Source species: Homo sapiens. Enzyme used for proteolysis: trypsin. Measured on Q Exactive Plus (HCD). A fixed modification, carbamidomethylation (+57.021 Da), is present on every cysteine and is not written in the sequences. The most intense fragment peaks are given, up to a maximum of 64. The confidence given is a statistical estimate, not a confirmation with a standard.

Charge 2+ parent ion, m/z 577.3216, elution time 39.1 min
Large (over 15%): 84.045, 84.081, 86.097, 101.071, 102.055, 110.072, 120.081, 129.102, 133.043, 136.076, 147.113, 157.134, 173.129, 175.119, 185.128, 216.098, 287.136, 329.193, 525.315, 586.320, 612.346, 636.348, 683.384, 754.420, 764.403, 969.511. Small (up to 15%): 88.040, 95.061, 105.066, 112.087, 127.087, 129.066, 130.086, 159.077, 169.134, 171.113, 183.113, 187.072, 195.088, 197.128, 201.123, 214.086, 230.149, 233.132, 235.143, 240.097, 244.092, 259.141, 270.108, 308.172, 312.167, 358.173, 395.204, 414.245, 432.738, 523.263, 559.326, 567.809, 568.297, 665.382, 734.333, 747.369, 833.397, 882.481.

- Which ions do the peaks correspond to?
  imm Q-NH3 (84.05), imm L/I (86.10), imm Q (101.07), imm R-NH3 (112.09), a2 (157.13), y1 (175.12), b2 (185.13), int(SQA) (287.14), y3-NH3 (312.17), y3 (329.19), int(SQAA) (358.17), y9-H2O++ (432.74), y5 (525.32), y6 (612.35), y7 (683.38), y8 (754.42), y9 (882.48), y10 (969.51)

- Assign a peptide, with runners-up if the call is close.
  ALSQAASPVPGR
Confidence: almost certain
Alternative assignments: none in contention

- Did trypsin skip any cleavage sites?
  Missed sites: 0.

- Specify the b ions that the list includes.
  b2.

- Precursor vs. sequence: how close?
  Calc. m/z 577.3198, error +3.1 ppm.

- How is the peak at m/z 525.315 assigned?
  Ion: y5. m/z: 525.315. Corresponds to the last 5 residues (PVPGR), charge 1+.